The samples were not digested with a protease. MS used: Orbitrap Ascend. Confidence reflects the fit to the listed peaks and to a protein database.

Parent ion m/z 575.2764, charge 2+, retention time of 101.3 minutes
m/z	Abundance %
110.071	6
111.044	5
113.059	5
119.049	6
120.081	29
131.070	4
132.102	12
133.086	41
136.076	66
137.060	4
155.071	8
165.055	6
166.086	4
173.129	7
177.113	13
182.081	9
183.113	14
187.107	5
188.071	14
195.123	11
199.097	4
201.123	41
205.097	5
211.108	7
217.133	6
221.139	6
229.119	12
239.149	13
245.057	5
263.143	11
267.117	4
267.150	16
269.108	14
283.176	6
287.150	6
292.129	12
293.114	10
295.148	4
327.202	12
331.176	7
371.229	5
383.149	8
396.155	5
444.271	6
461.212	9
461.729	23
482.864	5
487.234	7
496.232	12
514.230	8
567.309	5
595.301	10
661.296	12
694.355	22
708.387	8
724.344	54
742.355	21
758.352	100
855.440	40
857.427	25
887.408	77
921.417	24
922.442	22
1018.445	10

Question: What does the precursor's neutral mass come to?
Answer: 1148.538 Da, i.e. (m/z − 1.00728) × 2.

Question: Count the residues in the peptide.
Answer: 9 residues.

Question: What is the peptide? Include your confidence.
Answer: MHNIVEYML
Confidence: 0.99

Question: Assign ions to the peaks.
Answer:
132.10 → y1
263.14 → y2
269.11 → b2
383.15 → b3
496.23 → b4
595.30 → b5
724.34 → b6
887.41 → b7
1018.45 → b8
567.31 → a5
327.20 → internal-NIV
110.07 → imm H
136.08 → imm Y

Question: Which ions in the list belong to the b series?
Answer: b2, b3, b4, b5, b6, b7 and b8.

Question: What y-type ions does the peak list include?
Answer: y1 and y2.

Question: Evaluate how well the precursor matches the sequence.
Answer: Error in ppm: +2.1 (calculated m/z 575.2752).